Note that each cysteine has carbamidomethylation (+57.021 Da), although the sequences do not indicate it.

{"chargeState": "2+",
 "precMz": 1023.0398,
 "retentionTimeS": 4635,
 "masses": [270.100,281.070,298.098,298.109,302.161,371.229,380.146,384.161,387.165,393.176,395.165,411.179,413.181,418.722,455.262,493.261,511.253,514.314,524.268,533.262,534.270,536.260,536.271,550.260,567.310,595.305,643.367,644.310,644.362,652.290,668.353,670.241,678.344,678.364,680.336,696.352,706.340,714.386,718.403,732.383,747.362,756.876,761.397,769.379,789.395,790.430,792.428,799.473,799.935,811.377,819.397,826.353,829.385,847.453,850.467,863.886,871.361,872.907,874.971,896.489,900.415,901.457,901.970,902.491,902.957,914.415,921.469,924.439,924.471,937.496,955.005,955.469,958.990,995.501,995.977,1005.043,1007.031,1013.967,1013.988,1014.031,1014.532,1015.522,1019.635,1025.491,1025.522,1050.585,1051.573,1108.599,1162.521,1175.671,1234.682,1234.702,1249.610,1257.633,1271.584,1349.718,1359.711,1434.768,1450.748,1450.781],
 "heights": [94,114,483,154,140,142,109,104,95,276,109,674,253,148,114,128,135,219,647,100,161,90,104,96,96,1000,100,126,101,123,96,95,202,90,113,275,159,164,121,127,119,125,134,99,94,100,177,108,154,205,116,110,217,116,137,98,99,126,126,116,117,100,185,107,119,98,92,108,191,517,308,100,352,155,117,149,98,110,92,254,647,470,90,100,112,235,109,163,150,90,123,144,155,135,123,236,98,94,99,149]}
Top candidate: HCILATDLALFFENRPK, 0.99
Molecular formula: C93H145N25O25S
Precursor error: +4.2 ppm
Intensity explained: 43%
Cleavages seen: 13 of 16
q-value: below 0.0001
Precursor neutral mass: 2044.065 Da
Explained peaks: {"y4": 514.314, "y5 +E": 643.367, "y6 +F": 790.430, "y7 +F": 937.496, "y8 +L": 1050.585, "y10 +LA": 1234.702, "y11 +D": 1349.718, "y12 +T": 1450.781, "y13^2+ +A": 761.397, "b2 +HC": 298.098, "b3 +I": 411.179, "b4 +L": 524.268, "b5 +A": 595.305, "b6 +T": 696.352, "b7 +D": 811.377, "b8 +L": 924.471, "b9 +A": 995.501, "b10 +L": 1108.599, "b15^2+": 901.457, "b3-H2O": 393.176, "b6-H2O": 678.344, "a2": 270.100, "a5": 567.310, "precursor-H2O^2+": 1014.031, "precursor-NH3^2+": 1014.532}

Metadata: The analysed material came from Adineta vaga. Recorded for this sample: material: whole animal soluble protein extract. Protease for the digest: trypsin. The measurements were made on timsTOF Pro.